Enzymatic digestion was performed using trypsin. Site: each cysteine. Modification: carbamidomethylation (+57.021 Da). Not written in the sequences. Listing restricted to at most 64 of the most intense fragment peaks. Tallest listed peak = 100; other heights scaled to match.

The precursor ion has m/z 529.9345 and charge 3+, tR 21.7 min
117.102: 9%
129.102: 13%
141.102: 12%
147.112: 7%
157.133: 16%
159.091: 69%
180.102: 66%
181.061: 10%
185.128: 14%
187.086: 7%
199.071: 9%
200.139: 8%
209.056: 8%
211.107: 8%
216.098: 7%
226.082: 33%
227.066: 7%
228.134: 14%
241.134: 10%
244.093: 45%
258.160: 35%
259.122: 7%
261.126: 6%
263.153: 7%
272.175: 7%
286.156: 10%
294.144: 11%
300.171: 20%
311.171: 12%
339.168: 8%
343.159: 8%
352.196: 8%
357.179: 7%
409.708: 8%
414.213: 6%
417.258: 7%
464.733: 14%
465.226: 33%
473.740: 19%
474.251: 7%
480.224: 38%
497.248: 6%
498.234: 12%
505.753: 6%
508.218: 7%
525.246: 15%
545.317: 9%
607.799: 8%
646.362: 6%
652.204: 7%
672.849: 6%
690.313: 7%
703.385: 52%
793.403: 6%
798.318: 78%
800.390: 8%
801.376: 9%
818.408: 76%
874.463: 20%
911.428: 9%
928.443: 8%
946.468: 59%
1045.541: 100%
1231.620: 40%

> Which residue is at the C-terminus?
Residue: lysine (K).

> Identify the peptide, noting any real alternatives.
ENLWVQDGTQNRK
Posterior probability: 99%

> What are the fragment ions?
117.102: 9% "?"
129.102: 13% "y1-H2O"
141.102: 12% "?"
147.112: 7% "y1"
157.133: 16% "?"
159.091: 69% "Imm-W"
180.102: 66% "?"
181.061: 10% "?"
185.128: 14% "?"
187.086: 7% "?"
199.071: 9% "?"
200.139: 8% "internal NL-CO"
209.056: 8% "?"
211.107: 8% "?"
216.098: 7% "a2"
226.082: 33% "b2-H2O"
227.066: 7% "b2-NH3"
228.134: 14% "internal NL"
241.134: 10% "?"
244.093: 45% "b2"
258.160: 35% "internal WV-CO"
259.122: 7% "?"
261.126: 6% "?"
263.153: 7% "?"
272.175: 7% "internal LW-CO"
286.156: 10% "internal WV"
294.144: 11% "?"
300.171: 20% "internal LW"
311.171: 12% "?"
339.168: 8% "b3-H2O"
343.159: 8% "internal VQD"
352.196: 8% "y6 2+"
357.179: 7% "b3"
409.708: 8% "y7 2+"
414.213: 6% "internal NLW"
417.258: 7% "y3"
464.733: 14% "y8-H2O 2+"
465.226: 33% "y8-NH3 2+"
473.740: 19% "y8 2+"
474.251: 7% "?"
480.224: 38% "?"
497.248: 6% "?"
498.234: 12% "?"
505.753: 6% "?"
508.218: 7% "?"
525.246: 15% "b4-H2O"
545.317: 9% "y4"
607.799: 8% "y10-NH3 2+"
646.362: 6% "y5"
652.204: 7% "?"
672.849: 6% "y11 2+"
690.313: 7% "?"
703.385: 52% "y6"
793.403: 6% "?"
798.318: 78% "?"
800.390: 8% "?"
801.376: 9% "y7-NH3"
818.408: 76% "y7"
874.463: 20% "?"
911.428: 9% "?"
928.443: 8% "?"
946.468: 59% "y8"
1045.541: 100% "y9"
1231.620: 40% "y10"

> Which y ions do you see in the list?
y1, y3, y4, y5, y6, y7, y8, y9, y10 and y11.